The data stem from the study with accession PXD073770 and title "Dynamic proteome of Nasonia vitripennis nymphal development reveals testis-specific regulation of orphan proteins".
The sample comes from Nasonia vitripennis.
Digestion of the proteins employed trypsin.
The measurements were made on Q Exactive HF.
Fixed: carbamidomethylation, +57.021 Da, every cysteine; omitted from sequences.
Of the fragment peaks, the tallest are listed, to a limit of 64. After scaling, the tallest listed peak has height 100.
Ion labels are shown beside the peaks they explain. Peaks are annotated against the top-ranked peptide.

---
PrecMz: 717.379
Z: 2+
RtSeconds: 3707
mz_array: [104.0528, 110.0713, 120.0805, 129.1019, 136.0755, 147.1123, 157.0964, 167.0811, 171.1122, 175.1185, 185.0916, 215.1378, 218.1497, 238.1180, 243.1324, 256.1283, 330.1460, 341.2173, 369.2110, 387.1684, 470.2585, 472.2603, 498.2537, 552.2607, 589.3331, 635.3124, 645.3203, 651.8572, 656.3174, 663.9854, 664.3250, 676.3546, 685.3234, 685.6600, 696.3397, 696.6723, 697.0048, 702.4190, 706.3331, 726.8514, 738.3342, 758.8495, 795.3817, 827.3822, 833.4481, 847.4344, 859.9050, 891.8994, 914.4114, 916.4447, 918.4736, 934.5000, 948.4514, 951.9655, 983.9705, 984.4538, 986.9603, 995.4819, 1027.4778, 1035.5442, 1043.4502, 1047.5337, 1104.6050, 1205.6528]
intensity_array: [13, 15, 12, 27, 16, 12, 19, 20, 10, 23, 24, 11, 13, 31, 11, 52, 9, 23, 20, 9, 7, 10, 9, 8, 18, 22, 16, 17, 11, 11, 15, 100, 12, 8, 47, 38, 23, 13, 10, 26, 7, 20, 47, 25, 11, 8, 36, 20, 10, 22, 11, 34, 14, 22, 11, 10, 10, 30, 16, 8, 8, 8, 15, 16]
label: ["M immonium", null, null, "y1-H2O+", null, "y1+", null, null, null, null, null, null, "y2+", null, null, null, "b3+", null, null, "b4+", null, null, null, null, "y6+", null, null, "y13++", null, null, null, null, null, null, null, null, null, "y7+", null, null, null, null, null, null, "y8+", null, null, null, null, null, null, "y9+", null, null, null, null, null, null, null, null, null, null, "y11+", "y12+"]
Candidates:
1) MPTGITMIGSQVAK (confidence 0.90)
Modified residues: none | Monoisotopic mass: 1432.7418 Da | Share of listed intensity explained: 17% | Cleavages seen: 10 of 13 | Protein: Prostaglandin reductase 1 (A0A7M7PUE7) | Protein positions: 57-70 | Species: Nasonia vitripennis